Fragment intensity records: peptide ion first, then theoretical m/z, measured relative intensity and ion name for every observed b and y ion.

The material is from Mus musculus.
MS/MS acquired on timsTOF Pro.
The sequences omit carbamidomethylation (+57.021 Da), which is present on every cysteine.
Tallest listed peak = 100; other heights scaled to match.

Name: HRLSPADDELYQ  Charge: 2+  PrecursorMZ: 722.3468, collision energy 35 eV
310.140 100 y2
494.283 71 b4
552.266 41 y4
662.373 67 b6
777.400 83 b7
782.320 53 y6
892.427 24 b8
1021.470 49 b9
1037.442 76 y9

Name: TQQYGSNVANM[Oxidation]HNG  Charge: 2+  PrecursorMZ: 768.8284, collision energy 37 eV
327.141 55 y3
358.172 69 b3
474.177 22 y4
521.235 44 b4
588.219 87 y5
659.257 100 y6
665.289 45 b6
758.325 15 y7
779.332 45 b7
872.368 38 y8
878.400 33 b8
949.437 19 b9
959.400 42 y9
1016.421 19 y10

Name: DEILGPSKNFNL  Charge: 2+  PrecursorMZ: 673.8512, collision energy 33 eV
358.161 95 b3
393.213 63 y3
471.245 46 b4
528.266 46 b5
635.351 44 y5
819.436 71 y7
840.446 64 b8
876.457 100 y8
954.489 57 b9
989.541 53 y9
1101.557 31 b10
1102.625 27 y10

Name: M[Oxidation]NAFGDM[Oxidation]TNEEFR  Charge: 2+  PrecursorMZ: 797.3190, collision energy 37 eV
322.187 80 y2
333.123 69 b3
451.230 70 y3
480.191 64 b4
537.213 20 b5
580.273 100 y4
652.240 80 b6
694.315 37 y5
795.363 62 y6
799.275 9 b7
942.399 66 y7
1057.426 19 y8

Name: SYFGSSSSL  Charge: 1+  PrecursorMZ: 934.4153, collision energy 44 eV
393.198 54 y4
398.171 61 b3
455.193 54 b4
480.230 58 y5
537.251 56 y6
542.225 58 b5
629.257 100 b6
684.320 75 y7
716.289 39 b7
803.321 66 b8
847.383 31 y8

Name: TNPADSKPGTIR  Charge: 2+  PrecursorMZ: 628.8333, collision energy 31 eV
384.188 58 b4
499.215 42 b5
543.325 100 y5
671.420 10 y6
714.342 52 b7
758.452 17 y7
811.394 40 b8
873.479 28 y8
944.516 16 y9
1041.569 61 y10
1082.548 7 b11

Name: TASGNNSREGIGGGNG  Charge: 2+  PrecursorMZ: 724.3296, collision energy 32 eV
304.125 66 y4
361.147 40 y5
474.231 42 y6
531.252 46 y7
788.365 34 b8
816.396 23 y9
903.428 20 y10
974.429 41 b10
1017.471 49 y11
1087.513 100 b11

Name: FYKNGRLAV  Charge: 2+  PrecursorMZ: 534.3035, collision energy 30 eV
311.139 18 b2
458.309 11 y4
515.330 40 y5
553.277 14 b4
629.373 74 y6
757.468 100 y7
879.484 21 b7
920.531 39 y8
950.521 3 b8

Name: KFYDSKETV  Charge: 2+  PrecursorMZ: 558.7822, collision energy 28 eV
348.177 34 y3
439.234 42 b3
476.271 30 y4
554.261 35 b4
563.304 28 y5
641.293 62 b5
678.330 22 y6
769.388 57 b6
841.394 95 y7
898.430 100 b7
988.462 88 y8
999.478 6 b8